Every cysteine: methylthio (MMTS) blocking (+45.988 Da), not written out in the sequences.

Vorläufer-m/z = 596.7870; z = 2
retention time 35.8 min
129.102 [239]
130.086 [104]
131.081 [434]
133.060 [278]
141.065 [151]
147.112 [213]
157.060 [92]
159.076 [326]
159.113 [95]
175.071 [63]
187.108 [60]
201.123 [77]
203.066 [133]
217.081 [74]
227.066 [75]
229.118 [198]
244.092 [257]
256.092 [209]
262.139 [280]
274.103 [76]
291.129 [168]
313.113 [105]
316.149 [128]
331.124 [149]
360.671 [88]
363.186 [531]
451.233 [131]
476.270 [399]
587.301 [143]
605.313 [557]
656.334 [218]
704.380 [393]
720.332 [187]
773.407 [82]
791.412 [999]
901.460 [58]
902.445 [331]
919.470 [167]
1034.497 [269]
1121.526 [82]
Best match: ASDQSVELTDK, 0.99
Elemental formula: C48H81N13O22; Mass error: -2.1 ppm; Matched intensity: 87%; Bonds covered: 10 of 10; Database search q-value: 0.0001; Protein match: Mitochondrial Rho GTPase (AXG93_4530s1130, A0A176VVL6); Location: 297-307; Order not shown by the fragments: none
Peak labels:
129.102 [239] [y1-H2O]
130.086 [104] [y1-NH3]
131.081 [434] [a2]
133.060 [278] [?]
141.065 [151] [b2-H2O]
147.112 [213] [y1]
157.060 [92] [?]
159.076 [326] [b2]
159.113 [95] [SV-CO internal]
175.071 [63] [SD-CO internal]
187.108 [60] [SV internal]
201.123 [77] [VE-CO internal]
203.066 [133] [SD internal]
217.081 [74] [TD internal]
227.066 [75] [?]
229.118 [198] [VE internal]
244.092 [257] [DQ internal]
256.092 [209] [b3-H2O]
262.139 [280] [y2]
274.103 [76] [b3]
291.129 [168] [?]
313.113 [105] [SDQ-H2O internal]
316.149 [128] [SVE internal]
331.124 [149] [SDQ internal]
360.671 [88] [?]
363.186 [531] [y3]
451.233 [131] [y8-H2O^2]
476.270 [399] [y4]
587.301 [143] [y5-H2O]
605.313 [557] [y5]
656.334 [218] [?]
704.380 [393] [y6]
720.332 [187] [?]
773.407 [82] [y7-H2O]
791.412 [999] [y7]
901.460 [58] [y8-H2O]
902.445 [331] [y8-NH3]
919.470 [167] [y8]
1034.497 [269] [y9]
1121.526 [82] [y10]

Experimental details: Origin (species): Marchantia polymorpha. Cleavage enzyme: trypsin. Instrument: Orbitrap Exploris 480 (fragmentation by HCD).